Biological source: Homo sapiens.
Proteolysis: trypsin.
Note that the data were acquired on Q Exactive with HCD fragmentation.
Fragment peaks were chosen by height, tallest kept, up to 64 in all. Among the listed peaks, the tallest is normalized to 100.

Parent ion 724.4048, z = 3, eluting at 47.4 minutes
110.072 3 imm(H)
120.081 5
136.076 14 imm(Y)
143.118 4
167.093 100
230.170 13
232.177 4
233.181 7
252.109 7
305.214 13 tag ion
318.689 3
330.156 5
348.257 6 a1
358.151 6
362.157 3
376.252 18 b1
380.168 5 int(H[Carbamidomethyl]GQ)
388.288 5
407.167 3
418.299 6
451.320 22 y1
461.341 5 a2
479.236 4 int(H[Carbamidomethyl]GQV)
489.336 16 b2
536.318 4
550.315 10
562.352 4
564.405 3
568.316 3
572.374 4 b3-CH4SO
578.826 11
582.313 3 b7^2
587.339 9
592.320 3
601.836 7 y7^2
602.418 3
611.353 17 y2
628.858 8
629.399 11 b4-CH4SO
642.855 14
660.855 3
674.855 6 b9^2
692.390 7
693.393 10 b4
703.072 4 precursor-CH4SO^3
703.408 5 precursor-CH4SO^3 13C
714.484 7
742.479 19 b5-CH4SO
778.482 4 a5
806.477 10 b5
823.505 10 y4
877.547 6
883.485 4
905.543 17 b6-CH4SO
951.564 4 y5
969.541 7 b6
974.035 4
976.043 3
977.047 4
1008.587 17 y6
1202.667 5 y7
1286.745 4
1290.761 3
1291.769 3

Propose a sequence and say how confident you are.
{"[TMTpro]-ALM[Oxidation]GLYH[Carbamidomethyl]GQVLC[Carbamidomethyl]K[TMTpro]": "90%"}

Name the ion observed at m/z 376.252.
The identity of the m/z 376.252 peak is b1: the first residue (A), charge 1+.

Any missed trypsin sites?
None.

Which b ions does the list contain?
b1, b2, b4, b5, b6, b7 and b9.

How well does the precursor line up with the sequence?
The computed m/z is 724.4035; the error is therefore +1.7 ppm.